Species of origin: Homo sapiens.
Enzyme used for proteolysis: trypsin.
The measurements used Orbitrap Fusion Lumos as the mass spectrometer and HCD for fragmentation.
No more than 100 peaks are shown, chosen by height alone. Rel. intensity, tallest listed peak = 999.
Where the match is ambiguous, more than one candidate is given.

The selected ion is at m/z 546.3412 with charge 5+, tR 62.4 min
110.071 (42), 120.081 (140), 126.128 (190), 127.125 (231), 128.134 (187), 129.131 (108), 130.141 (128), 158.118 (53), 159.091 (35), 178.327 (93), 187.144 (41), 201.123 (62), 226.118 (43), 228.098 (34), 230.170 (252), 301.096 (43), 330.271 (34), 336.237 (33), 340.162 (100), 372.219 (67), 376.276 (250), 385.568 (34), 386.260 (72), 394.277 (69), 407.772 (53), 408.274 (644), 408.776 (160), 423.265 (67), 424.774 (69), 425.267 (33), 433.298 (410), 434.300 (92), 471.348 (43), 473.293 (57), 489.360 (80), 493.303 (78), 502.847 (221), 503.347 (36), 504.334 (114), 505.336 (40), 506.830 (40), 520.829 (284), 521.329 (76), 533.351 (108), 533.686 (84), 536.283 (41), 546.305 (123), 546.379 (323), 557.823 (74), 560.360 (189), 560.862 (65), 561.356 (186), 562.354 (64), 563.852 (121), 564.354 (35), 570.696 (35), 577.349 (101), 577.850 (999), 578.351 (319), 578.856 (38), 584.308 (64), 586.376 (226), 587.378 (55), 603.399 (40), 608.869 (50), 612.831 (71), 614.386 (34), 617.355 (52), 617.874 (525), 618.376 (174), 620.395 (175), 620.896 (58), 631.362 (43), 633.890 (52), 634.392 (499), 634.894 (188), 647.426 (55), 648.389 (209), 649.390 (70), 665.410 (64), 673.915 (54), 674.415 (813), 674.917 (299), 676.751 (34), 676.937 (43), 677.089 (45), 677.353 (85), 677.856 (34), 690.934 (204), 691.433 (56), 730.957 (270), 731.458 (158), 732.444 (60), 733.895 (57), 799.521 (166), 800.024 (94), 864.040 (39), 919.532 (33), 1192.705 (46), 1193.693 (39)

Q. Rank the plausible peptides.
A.
1) (tmt)-DLK(tmt)PQNLLIDDK(tmt)GTIK(tmt) | 0.99

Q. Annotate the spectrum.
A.
126.128  reporter ion
127.125  reporter ion
128.134  reporter ion
129.131  reporter ion
130.141  reporter ion
226.118  internal PQ
230.170  cleaved tag
340.162  internal PQN
376.276  y1
408.274  b3++
408.776  b3++ 13C
471.348  y2-H2O
473.293  internal DK(tmt)
489.360  y2
502.847  y5++
503.347  y5++ 13C
520.829  b5++
521.329  b5++ 13C
560.360  y6++
560.862  y6++ 13C
577.850  b6++
578.351  b6++ 13C
578.856  b6++ 13C2
608.869  y7-H2O++
617.874  y7++
618.376  y7++ 13C
631.362  internal DK(tmt)GT
634.392  b7++
634.894  b7++ 13C
647.426  y4
665.410  y8-H2O++
674.415  y8++
674.917  y8++ 13C
690.934  b8++
691.433  b8++ 13C
730.957  y9++
731.458  y9++ 13C

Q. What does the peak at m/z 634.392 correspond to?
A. The ion at m/z 634.392 is b7++, corresponding to the first 7 residues (DLKPQNL), charge 2+.

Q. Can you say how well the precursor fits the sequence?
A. The m/z should be 546.3416 in theory, so the error is -0.8 ppm.